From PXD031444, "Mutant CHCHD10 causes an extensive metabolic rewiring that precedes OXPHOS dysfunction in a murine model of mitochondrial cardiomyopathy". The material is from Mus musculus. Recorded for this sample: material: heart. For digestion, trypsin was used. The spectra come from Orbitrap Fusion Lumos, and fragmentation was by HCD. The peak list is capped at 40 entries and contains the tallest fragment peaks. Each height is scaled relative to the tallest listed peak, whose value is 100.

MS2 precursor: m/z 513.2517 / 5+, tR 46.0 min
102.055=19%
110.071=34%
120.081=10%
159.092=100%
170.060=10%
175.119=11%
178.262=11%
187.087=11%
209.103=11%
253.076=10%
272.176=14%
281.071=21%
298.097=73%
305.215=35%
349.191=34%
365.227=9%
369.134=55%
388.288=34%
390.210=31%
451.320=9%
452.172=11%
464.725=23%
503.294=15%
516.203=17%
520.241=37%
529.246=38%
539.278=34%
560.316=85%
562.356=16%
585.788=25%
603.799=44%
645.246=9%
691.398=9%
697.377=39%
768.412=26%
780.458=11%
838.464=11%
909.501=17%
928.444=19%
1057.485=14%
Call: C[Carbamidomethyl]HAFEK[TMTpro]EWIEC[Carbamidomethyl]AHGIGGTR 99%
Chemical formula: C105[13C]7H169N31[15N]2O32S2
Theoretical neutral mass: 2561.2228 Da
Error: -0.3 ppm
Backbone bonds with an ion: 15 of 18
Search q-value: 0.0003
Protein: NADH dehydrogenase [ubiquinone] iron-sulfur protein 5 (Ndufs5, Q99LY9)
Location: 33-51
Organism: Mus musculus
Fragment ions: immonium E (102.055); immonium H (110.071); immonium F (120.081); immonium W (159.092); y1 (175.119); internal HA (209.103); b2 (298.097); cleaved tag (305.215); y7(2+) (349.191); b3 (369.134); y4 (390.210); y9(2+) (464.725); y5 (503.294); b4 (516.203); y10-H2O(2+) (520.241); y10(2+) (529.246); b6(2+) (539.278); y6 (560.316); internal EK[TMTpro] (562.356); y11(2+) (585.788); b7(2+) (603.799); b5 (645.246); internal EK[TMTpro]E (691.398); y7 (697.377); y8 (768.412); internal AFEK[TMTpro] (780.458); internal FEK[TMTpro]E (838.464); y9 (928.444); y10 (1057.485)